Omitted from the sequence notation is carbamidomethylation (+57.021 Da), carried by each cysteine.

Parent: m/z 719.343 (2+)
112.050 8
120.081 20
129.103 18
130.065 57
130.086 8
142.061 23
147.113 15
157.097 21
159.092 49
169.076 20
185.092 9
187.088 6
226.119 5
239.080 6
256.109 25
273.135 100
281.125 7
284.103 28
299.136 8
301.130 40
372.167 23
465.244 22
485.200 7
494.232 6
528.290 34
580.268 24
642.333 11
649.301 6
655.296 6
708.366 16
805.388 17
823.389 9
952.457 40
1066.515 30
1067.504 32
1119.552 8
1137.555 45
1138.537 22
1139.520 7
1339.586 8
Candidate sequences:
- NWAGSVDKDGNFK, probability 99%
Mods: none; Chemical formula: C63H92N18O21; Protein match: Lipoprotein (TPE_1566, S6A443); Position in protein: 51-63; Order taken from the database: N1-W2, G4-V6, G10-F12
Matched peaks: 120.081 imm. F; 129.103 y1-H2O; 130.086 y1-NH3; 147.113 y1; 159.092 imm. W; 273.135 a2; 284.103 b2-NH3; 301.130 b2; 372.167 b3; 465.244 y4; 580.268 y5; 708.366 y6; 805.388 y7-H2O; 823.389 y7; 1066.515 y10; 1119.552 y11-H2O; 1137.555 y11

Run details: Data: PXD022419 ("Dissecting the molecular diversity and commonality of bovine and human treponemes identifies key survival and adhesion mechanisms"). Recorded for this sample: organism: Treponema pedis; material: cell pellet. Enzyme: trypsin. Acquisition instrument: Q Exactive.